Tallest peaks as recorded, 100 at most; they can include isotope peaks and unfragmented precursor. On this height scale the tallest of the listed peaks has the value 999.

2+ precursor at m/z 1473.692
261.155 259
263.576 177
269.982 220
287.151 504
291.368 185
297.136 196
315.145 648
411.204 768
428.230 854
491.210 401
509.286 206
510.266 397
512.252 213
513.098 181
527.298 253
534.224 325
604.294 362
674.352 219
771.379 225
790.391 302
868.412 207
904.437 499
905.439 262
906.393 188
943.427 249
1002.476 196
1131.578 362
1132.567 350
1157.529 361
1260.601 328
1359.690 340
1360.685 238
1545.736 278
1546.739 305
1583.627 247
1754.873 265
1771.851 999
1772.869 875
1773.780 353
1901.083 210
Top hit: QWIVFDGDVDPEWVENLNSVLDDNK, probability 99%
Chemical formula: C132H192N32O45 | Bond coverage: 11 of 24 | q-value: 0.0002 | Precursor neutral mass: 2945.369 Da
Annotated peaks:
- y2, 261.155
- y4, 491.210
- y5, 604.294
- y7, 790.391
- y8, 904.437
- y11, 1260.601
- y12, 1359.690
- y15, 1771.851
- b2, 315.145
- b3, 428.230
- b4, 527.298
- b2-H2O, 297.136
- b3-NH3, 411.204
- b4-H2O, 509.286
- b4-NH3, 510.266
- b6-H2O, 771.379
- b8-H2O, 943.427
- b10-H2O, 1157.529
- a2, 287.151
- int PEWV, 512.252
- y8 isotope, 905.439
- y12 isotope, 1360.685

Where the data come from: organism=Homo sapiens. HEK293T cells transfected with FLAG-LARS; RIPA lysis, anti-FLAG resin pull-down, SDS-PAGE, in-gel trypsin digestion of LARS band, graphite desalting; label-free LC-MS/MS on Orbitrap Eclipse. Experimental condition: strain: HEK293T; material: cells; genotype: overexpression of FLAG-tagged LARS; extract: anti-FLAG affinity purification, in-gel digest of LARS band. The proteins had been digested by trypsin. Spectrometer: Orbitrap Eclipse.